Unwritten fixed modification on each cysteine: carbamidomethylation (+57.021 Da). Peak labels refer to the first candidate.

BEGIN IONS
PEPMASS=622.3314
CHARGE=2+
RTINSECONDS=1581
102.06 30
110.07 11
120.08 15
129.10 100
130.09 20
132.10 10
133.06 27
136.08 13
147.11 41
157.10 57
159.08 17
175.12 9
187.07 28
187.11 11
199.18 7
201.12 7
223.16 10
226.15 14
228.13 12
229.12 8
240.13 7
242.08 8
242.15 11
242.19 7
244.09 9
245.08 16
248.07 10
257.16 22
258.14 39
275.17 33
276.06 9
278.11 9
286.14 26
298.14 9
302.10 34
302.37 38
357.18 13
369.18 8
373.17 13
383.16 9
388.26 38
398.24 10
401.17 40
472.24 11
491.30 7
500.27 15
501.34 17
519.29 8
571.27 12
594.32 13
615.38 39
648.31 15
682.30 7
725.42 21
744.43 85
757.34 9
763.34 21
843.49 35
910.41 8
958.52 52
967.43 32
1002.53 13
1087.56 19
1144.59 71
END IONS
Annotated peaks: y1 +K 147.11, y2 +Q 275.17, y3 +I 388.26, y4 +I 501.34, y5 +N 615.38, y6 +E 744.43, y7 +V 843.49, y8 +D 958.52, y9 +E 1087.56, y10 +G 1144.59, b2 +VG 157.10, b3 +E 286.14, b4 +D 401.17, y1-NH3 130.09, y2-H2O 257.16, b4-H2O 383.16, a2 129.10, a3 258.14, a4 373.17, int. GE-CO 159.08, int. GE 187.07, int. VE-CO 201.12, int. NI 228.13, int. VE 229.12, int. IQ 242.15, int. EN 244.09, int. ED 245.08, int. GED 302.10, int. ENI 357.18, E immonium 102.06
Proposed sequence: VGEDVENIIQK (very strong)
Calculated monoisotopic mass: 1242.6456 Da
Explained intensity: 68%
Bond coverage: 10 of 10
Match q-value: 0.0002
Species: Legionella pneumophila
Observed mass: 1242.648 Da
Cleavage: one end was not made by the enzyme
Order not fixed by the main ion series: none

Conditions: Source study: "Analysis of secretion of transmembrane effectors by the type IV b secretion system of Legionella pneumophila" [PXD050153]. Origin (species): Legionella pneumophila. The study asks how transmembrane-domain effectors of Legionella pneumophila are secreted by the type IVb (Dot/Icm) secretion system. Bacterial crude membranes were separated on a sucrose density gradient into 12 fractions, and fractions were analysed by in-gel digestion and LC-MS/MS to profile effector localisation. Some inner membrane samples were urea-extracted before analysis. The sample was digested using trypsin. Instrument = Q Exactive; fragmentation = HCD.